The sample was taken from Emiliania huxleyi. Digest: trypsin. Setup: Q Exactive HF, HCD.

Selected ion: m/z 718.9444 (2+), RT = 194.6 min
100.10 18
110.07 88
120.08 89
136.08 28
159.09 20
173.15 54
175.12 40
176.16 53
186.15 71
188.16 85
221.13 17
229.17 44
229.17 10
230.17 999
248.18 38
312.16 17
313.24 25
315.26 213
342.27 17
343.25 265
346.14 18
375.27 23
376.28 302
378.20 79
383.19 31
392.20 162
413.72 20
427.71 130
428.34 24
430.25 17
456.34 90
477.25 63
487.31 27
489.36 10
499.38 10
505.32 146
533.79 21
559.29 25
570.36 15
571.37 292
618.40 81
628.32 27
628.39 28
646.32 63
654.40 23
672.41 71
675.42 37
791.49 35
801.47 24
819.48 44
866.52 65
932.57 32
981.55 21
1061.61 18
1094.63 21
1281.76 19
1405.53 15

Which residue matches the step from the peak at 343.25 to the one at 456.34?
Between the peaks lies a gap of 113.09, matching leucine or isoleucine (L/I), for which the residue mass is 113.08.

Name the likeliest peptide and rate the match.
[TMT6plex]-LLDTFIEK[TMT6plex]
How sure: near certain
Competing matches: none found

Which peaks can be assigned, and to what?
376.28 -> y1; 505.32 -> y2; 618.40 -> y3; 866.52 -> y5; 981.55 -> y6; 1094.63 -> y7; 343.25 -> b1; 456.34 -> b2; 571.37 -> b3; 672.41 -> b4; 819.48 -> b5; 932.57 -> b6; 1061.61 -> b7; 487.31 -> y2-18; 654.40 -> b4-18; 801.47 -> b5-18; 315.26 -> a1; 428.34 -> a2; 791.49 -> a5; 120.08 -> immonium F; 230.17 -> intact tag

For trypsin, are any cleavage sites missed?
No site was missed.

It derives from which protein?
Importin N-terminal domain-containing protein (EHUX00137_LOCUS46077, A0A6V2YVF8), residues 784 to 791; number of other genes with the same peptide: 1.